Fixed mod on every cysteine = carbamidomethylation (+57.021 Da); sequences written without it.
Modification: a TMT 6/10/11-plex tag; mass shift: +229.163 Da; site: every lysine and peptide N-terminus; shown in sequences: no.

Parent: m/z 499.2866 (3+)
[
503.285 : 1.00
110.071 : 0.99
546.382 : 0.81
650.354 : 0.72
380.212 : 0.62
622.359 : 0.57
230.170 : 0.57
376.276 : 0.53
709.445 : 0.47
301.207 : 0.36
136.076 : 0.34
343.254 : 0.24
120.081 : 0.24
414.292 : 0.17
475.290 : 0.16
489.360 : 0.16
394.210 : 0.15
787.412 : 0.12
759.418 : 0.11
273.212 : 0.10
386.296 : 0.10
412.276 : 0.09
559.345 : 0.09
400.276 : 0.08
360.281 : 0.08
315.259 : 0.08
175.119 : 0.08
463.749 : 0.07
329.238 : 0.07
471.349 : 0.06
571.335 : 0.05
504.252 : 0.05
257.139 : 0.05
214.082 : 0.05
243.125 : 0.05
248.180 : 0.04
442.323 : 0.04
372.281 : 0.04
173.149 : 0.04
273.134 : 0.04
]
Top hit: LCFHYGIK
How sure: almost certain
Molecular formula: C65[13C]8H112N14[15N]2O15S; Calculated mass: 1494.8423 Da; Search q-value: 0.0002; Source protein: Ubiquitin-like modifier-activating enzyme 7 (UBA7, P41226); Residues: 679-686; Organism: Homo sapiens; Precursor neutral mass: 1494.838 Da; Stretches of unproven order: none
Matched peaks: 503.285 = b2, 110.071 = imm H, 546.382 = y3, 650.354 = b3, 622.359 = a3, 230.170 = whole tag, 376.276 = y1, 709.445 = y4, 136.076 = imm Y, 343.254 = b1, 120.081 = imm F, 475.290 = a2, 489.360 = y2, 394.210 = b4++, 787.412 = b4, 759.418 = a4, 315.259 = a1, 471.349 = y2-H2O, 504.252 = b6++

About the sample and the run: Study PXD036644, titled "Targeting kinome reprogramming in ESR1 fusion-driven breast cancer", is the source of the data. Species in the dataset: Homo sapiens and Mus musculus. Sample details: material: patient-derived xenograft tumor; clinical group: ER-positive breast cancer; fraction: 05. Digestion of the proteins employed trypsin. The instrument in this experiment was LTQ Orbitrap; ions were fragmented by HCD.